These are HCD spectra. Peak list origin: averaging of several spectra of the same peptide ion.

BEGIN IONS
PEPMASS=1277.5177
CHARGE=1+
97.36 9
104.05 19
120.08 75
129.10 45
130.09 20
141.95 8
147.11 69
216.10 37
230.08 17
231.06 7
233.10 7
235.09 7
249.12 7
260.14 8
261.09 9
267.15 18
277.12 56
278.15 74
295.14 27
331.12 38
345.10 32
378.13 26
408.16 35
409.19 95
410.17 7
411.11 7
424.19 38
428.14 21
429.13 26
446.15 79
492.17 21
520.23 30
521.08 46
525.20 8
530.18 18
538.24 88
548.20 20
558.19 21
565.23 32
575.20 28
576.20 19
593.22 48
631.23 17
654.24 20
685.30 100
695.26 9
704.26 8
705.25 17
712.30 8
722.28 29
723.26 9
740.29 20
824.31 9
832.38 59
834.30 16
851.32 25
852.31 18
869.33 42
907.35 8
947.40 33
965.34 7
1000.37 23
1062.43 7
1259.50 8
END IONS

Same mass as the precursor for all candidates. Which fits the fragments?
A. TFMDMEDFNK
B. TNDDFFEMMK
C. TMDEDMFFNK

Choice B, TNDDFFEMMK.

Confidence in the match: very strong, 99%
Assigned peaks: 104.05 imm M; 120.08 imm F; 129.10 y1-H2O; 147.11 y1; 216.10 b2; 230.08 int ND; 231.06 int DD; 233.10 int EM-CO; 249.12 int FE-CO; 260.14 y2-H2O; 261.09 int EM; 267.15 int FF-CO; 277.12 int FE; 278.15 y2; 295.14 int FF; 331.12 b3; 345.10 int NDD; 378.13 int DDF; 408.16 int FEM; 409.19 y3; 410.17 int DFF; 424.19 int FFE; 446.15 b4; 492.17 int NDDF; 520.23 y4-H2O; 525.20 int DDFF; 538.24 y4; 565.23 a5; 575.20 b5-H2O; 576.20 b5-NH3; 593.22 b5; 685.30 y5; 712.30 a6; 722.28 b6-H2O; 723.26 b6-NH3; 740.29 b6; 832.38 y6; 851.32 b7-H2O; 852.31 b7-NH3; 869.33 b7; 947.40 y7; 1000.37 b8; 1062.43 y8; 1259.50 precursor-H2O